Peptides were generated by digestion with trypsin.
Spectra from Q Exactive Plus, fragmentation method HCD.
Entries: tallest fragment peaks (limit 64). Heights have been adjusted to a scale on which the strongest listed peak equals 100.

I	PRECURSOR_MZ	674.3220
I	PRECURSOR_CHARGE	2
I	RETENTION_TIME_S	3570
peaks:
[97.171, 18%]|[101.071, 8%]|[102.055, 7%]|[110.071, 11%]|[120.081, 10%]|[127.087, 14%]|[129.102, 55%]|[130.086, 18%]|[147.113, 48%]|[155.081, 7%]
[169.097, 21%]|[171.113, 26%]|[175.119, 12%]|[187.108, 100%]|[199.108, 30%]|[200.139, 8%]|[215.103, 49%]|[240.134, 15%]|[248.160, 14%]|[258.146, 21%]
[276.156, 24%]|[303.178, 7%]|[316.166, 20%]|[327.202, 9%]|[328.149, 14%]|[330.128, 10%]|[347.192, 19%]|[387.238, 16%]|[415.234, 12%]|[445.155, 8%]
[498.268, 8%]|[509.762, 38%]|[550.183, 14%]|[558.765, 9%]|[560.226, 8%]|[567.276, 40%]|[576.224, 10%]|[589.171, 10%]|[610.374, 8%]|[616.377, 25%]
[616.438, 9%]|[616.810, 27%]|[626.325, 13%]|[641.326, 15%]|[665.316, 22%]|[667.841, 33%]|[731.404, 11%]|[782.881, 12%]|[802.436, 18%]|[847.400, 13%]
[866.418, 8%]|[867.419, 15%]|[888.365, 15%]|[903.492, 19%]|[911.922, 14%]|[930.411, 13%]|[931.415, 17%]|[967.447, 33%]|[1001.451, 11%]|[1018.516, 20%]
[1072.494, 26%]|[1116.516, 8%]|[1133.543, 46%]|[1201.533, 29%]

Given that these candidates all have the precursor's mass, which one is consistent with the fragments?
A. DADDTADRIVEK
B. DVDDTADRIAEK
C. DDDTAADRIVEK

DVDDTADRIAEK, listed as B.

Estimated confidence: 99%
Matched peaks:
  147.113 y1 +K
  276.156 y2 +E
  347.192 y3 +A
  616.377 y5 +RI
  731.404 y6 +D
  802.436 y7 +A
  903.492 y8 +T
  1018.516 y9 +D
  509.762 y9^2+
  1133.543 y10 +D
  567.276 y10^2+
  616.810 y11^2+ +V
  215.103 b2 +DV
  330.128 b3 +D
  445.155 b4 +D
  888.365 b8
  1001.451 b9 +I
  1072.494 b10 +A
  1201.533 b11 +E
  129.102 y1-H2O
  130.086 y1-NH3
  258.146 y2-H2O
  1116.516 y10-NH3
  558.765 y10-NH3^2+
  187.108 a2
  665.316 precursor-H2O^2+
  102.055 immonium E